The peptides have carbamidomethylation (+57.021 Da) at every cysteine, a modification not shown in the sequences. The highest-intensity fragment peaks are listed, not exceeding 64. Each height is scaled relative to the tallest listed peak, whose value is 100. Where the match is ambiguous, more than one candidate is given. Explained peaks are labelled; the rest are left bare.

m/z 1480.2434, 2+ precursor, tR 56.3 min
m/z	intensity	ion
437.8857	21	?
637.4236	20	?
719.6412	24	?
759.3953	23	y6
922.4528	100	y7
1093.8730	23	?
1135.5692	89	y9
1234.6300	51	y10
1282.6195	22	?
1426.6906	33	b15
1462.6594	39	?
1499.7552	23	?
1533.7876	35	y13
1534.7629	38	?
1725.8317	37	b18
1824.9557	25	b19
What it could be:
1) ILIGGDSSPEGESAIDALVNVYANWVNR | 60%
Neutral mass: 2958.472 Da

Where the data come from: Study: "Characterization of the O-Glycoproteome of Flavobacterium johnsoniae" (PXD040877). The sample under study is from Flavobacterium johnsoniae UW101. Experimental condition: strain: UW101; extract: SDS-PAGE gel bands, trypsin digest. Digestion protease: trypsin. Spectrometer: Orbitrap Fusion Lumos.